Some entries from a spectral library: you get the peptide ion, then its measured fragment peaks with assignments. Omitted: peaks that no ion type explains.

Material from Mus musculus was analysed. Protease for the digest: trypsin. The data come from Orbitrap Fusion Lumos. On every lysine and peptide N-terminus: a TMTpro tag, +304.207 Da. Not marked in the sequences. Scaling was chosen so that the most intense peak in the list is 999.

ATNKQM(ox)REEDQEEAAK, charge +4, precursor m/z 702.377
(522.357, 999) [y2]
(1763.950, 948) [b10-CH4SO]
(451.320, 860) [y1]
(979.535, 705) [y6]
(593.394, 534) [y3]
(305.214, 525) [tag ion]
(2150.102, 366) [b13-CH4SO]
(722.438, 359) [y4]
(1827.950, 241) [b10]
(376.251, 235) [b1]
(576.355, 232) [b5++]
(962.515, 232) [y6-NH3]
(851.477, 228) [y5]
(512.324, 206) [b4++]
(2221.120, 181) [b14-CH4SO]
P(correct): 99%

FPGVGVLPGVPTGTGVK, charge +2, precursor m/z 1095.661
(452.282, 999) [b1]
(963.578, 992) [y7]
(1216.721, 552) [y10]
(974.599, 355) [b7]
(451.319, 342) [y1]
(861.515, 339) [b6]
(424.287, 305) [a1]
(762.446, 204) [b5]
(305.214, 195) [tag ion]
(607.410, 159) [y3]
(410.240, 155) [int PGVGV]
(765.478, 142) [y5]
(705.424, 138) [b4]
(606.357, 132) [b3]
(523.324, 100) [int PGVGVL]
(1227.748, 86) [b10]
(254.149, 84) [int PGV]
(1329.800, 83) [y11]
(311.171, 76) [int PGVG]
(1128.667, 73) [b9]
(945.569, 69) [y7-H2O]
(1739.040, 69) [y16]
(833.520, 64) [a6]
(677.432, 58) [a4]
(1198.715, 58) [y10-H2O]
(708.457, 56) [y4]
(550.391, 53) [y2]
(1062.641, 41) [y8]
(1119.671, 40) [y9]
(155.081, 38) [int PG]
(665.409, 34) [y11++]
(367.234, 30) [int GVLP]
P(correct): 99%

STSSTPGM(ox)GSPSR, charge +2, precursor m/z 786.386
(768.405, 999) [b5]
(175.118, 840) [y1]
(342.176, 690) [y3-NH3]
(503.256, 611) [y5]
(740.367, 589) [y8-CH4SO]
(1116.520, 508) [y12-CH4SO]
(392.246, 479) [b1]
(359.203, 451) [y3]
(667.356, 423) [b4]
(1015.479, 376) [y11-CH4SO]
(928.442, 338) [y10-CH4SO]
(305.214, 332) [tag ion]
(429.207, 300) [y4-NH3]
(750.391, 255) [b5-H2O]
(1149.567, 249) [b10-CH4SO]
(639.360, 239) [a4]
(493.293, 238) [b2]
(580.319, 204) [b3]
(804.365, 189) [y8]
(841.416, 187) [y9-CH4SO]
(364.250, 169) [a1]
(465.299, 165) [a2]
(112.087, 163) [R-NH3 immonium]
(245.124, 153) [y2-NH3]
P(correct): 99%